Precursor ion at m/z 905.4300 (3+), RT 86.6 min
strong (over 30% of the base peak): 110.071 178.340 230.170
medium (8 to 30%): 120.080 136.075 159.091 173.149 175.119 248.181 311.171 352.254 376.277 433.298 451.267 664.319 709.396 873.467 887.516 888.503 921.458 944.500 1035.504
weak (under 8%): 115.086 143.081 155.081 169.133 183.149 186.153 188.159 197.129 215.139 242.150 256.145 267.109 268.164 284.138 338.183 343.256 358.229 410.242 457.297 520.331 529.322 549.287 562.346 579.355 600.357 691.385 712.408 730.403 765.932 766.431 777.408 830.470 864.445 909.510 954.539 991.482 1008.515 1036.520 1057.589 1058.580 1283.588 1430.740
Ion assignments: y1 +R at 175.12 | y2 +Y at 338.18 | y3 +L at 451.27 | y8 at 1008.52 | y10 +C(cam)D at 1283.59 | b3 +(tmt)-DGF at 549.29 | b4 +D at 664.32 | b5 +I at 777.41 | b6 +S at 864.45 | b7 +G at 921.46 | b8 +N at 1035.50 | y8-NH3 at 991.48 | Imm-F at 120.08 | Imm-Y at 136.08 | Imm-W at 159.09 | cleaved tag at 230.17
Rank 1: (tmt)-DGFDISGNPWIC(cam)DQNLSDLYR - 0.99
Mods: a TMT 6/10/11-plex tag on the N-terminus and carbamidomethylation on C12 | Chemical formula: C116[13C]4H177N30[15N]O39S | Error: +1.3 ppm | Explained intensity: 37% | Species: Homo sapiens | Measured neutral mass: 2713.268 Da | Stretches of unproven order: D1-F3, P9-I11, C12-D13, Q14-D18

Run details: The sample is from Homo sapiens. The sample: material: lower extremity artery. Enzymatic digestion was performed using trypsin. The measurements used TripleTOF 5600 as the mass spectrometer and HCD for fragmentation.